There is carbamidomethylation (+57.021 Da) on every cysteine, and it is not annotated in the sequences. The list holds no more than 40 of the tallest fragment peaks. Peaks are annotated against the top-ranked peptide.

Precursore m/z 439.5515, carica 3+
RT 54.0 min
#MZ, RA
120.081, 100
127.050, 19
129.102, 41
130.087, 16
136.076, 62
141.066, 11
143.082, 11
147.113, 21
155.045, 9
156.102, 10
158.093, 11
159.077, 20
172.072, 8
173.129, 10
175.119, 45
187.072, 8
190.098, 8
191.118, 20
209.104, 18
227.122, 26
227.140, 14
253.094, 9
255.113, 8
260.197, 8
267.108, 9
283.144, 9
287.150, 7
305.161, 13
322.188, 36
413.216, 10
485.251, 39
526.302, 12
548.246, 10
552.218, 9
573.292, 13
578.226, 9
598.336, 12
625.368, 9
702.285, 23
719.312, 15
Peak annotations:
mz,ion
175.12,y(1)
322.19,y(2)
485.25,y(3)
598.34,y(4)
573.29,y(8)++
172.07,b(2)
719.31,b(6)
158.09,y(1)-NH3
305.16,y(2)-NH3
155.05,b(2)-NH3
702.29,b(6)-NH3
548.25,int FRED
120.08,immonium F
136.08,immonium Y
Peptide candidates:
  GNFREDLYFR, probability 0.99
Mods: none
Theoretical neutral mass: 1315.6309 Da
Share of listed intensity explained: 53%
Bond coverage: 5 of 9
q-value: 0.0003
Protein: Sigma-54 dependent transcriptional regulator/response regulator (TDE_1969, Q73L96)
Species: Treponema denticola
Order not fixed by the main ion series: G1-N2, F3-D6

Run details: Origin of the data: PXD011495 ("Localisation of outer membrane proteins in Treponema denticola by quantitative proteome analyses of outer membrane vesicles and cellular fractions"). This one is from Treponema denticola ATCC 35405. Conditions of this sample: strain: ATCC 35405. enzyme=trypsin. Which instrument and fragmentation? Q Exactive and HCD.